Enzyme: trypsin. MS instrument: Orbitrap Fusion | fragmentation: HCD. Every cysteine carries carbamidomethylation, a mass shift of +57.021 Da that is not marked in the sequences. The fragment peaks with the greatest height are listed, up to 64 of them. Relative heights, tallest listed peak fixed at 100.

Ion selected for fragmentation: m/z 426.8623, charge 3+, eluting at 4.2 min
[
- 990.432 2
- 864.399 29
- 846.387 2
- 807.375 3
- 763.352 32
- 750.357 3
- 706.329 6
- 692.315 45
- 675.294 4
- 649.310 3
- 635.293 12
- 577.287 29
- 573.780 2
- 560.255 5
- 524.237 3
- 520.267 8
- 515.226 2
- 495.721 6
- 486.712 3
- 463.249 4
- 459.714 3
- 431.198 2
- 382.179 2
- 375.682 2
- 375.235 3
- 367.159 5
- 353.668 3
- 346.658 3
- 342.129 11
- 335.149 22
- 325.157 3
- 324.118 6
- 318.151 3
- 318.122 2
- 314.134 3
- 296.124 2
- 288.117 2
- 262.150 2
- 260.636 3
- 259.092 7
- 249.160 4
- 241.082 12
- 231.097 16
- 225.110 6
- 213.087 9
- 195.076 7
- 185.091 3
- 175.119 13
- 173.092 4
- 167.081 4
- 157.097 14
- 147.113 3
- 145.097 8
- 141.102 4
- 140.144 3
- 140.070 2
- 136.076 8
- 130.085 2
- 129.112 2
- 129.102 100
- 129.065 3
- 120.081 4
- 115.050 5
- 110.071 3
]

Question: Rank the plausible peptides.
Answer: GVEETADK[GG]CR
Estimated confidence: 99%
Alternative assignments: none

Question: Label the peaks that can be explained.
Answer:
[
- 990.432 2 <?>
- 864.399 29 <y6>
- 846.387 2 <y6-H2O>
- 807.375 3 <?>
- 763.352 32 <y5>
- 750.357 3 <?>
- 706.329 6 <?>
- 692.315 45 <y4>
- 675.294 4 <y4-NH3>
- 649.310 3 <?>
- 635.293 12 <?>
- 577.287 29 <y3>
- 573.780 2 <?>
- 560.255 5 <y3-NH3>
- 524.237 3 <?>
- 520.267 8 <?>
- 515.226 2 <?>
- 495.721 6 <?>
- 486.712 3 <?>
- 463.249 4 <?>
- 459.714 3 <?>
- 431.198 2 <?>
- 382.179 2 <y5²⁺>
- 375.682 2 <?>
- 375.235 3 <?>
- 367.159 5 <?>
- 353.668 3 <?>
- 346.658 3 <y4²⁺>
- 342.129 11 <?>
- 335.149 22 <y2>
- 325.157 3 <?>
- 324.118 6 <?>
- 318.151 3 <?>
- 318.122 2 <y2-NH3>
- 314.134 3 <?>
- 296.124 2 <?>
- 288.117 2 <internal TAD>
- 262.150 2 <?>
- 260.636 3 <?>
- 259.092 7 <internal EE>
- 249.160 4 <?>
- 241.082 12 <internal EE-H2O>
- 231.097 16 <internal ET>
- 225.110 6 <?>
- 213.087 9 <internal ET-H2O>
- 195.076 7 <?>
- 185.091 3 <?>
- 175.119 13 <y1>
- 173.092 4 <internal TA>
- 167.081 4 <?>
- 157.097 14 <b2>
- 147.113 3 <?>
- 145.097 8 <internal TA-CO>
- 141.102 4 <?>
- 140.144 3 <?>
- 140.070 2 <?>
- 136.076 8 <?>
- 130.085 2 <?>
- 129.112 2 <imm(R)>
- 129.102 100 <a2>
- 129.065 3 <?>
- 120.081 4 <?>
- 115.050 5 <?>
- 110.071 3 <?>
]

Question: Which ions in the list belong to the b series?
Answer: b2.

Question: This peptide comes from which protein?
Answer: 17-beta-hydroxysteroid dehydrogenase 13 (Hsd17b13, Q8VCR2), residues 72 to 81.

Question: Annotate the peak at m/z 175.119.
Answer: The peak at m/z 175.119 belongs to y1, i.e. the last residue (R), charge 1+.